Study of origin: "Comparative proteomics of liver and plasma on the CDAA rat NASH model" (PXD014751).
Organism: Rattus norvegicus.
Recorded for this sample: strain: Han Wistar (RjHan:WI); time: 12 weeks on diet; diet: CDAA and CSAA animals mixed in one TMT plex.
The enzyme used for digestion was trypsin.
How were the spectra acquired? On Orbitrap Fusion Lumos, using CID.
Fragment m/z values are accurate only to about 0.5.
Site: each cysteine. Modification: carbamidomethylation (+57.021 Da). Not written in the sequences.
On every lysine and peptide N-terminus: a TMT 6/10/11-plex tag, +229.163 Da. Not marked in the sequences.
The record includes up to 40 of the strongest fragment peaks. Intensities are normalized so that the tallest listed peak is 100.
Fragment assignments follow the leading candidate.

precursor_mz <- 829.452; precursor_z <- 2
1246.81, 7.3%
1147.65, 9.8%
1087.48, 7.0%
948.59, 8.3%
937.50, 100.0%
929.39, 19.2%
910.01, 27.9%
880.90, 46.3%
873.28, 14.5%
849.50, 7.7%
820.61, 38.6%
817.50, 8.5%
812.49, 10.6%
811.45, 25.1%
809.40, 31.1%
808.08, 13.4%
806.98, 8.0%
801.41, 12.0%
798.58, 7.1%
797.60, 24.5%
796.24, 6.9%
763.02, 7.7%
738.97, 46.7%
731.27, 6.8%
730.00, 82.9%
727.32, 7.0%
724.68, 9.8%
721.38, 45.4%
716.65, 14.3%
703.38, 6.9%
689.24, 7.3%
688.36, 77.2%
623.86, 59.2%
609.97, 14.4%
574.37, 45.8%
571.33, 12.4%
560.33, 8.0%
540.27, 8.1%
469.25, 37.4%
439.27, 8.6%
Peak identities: y6 (721.38); y7 (849.50); y9 (1087.48); b3 (571.33); b5 (809.40); b6 (937.50); b6 2+ (469.25); b8 (1147.65); b8 2+ (574.37); b9 (1246.81); b9 2+ (623.86); b10 2+ (688.36); b11 2+ (738.97); y6-H2O (703.38); p-H2O 2+ (820.61)
Best match: IVETHQPIVETY
Estimated probability: 99%
Mods: only the fixed ones
Calculated mass: 1656.8926 Da
Matched intensity: 57%
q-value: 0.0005
Source protein: Conserved oligomeric Golgi complex subunit 4 (Cog4, A6IZ72)
Residues: 282-293
Measured neutral mass: 1656.889 Da
Specificity: one end was not made by the enzyme